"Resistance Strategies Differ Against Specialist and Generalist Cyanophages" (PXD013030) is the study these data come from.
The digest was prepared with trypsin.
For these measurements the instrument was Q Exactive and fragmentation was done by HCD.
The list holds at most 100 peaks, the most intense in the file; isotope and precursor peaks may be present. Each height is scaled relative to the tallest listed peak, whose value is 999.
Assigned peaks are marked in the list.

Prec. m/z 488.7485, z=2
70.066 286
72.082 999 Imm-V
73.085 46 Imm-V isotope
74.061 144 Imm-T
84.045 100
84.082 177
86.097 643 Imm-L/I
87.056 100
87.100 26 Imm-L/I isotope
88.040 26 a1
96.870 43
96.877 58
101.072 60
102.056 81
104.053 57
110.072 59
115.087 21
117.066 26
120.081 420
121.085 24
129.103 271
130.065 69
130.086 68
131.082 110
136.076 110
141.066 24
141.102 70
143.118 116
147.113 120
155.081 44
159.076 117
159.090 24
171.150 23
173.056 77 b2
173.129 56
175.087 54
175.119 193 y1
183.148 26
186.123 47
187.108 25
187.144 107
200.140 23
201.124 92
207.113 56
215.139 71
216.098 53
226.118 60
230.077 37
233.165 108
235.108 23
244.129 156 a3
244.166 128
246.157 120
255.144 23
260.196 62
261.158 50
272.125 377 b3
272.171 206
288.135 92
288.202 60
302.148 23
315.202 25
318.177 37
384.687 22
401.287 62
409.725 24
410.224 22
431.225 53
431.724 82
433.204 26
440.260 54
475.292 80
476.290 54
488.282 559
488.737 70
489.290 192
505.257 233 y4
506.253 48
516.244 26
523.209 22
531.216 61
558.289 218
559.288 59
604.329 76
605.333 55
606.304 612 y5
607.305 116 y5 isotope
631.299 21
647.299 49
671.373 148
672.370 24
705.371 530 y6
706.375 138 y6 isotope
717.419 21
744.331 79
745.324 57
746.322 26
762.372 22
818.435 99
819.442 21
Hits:
* DGVVTGLC(+57.02)R	0.98
Mods: carbamidomethylation on C8; Calculated monoisotopic mass: 975.4808 Da; Matched intensity: 39%; Cleavages seen: 5 of 8; Neutral mass: 975.482 Da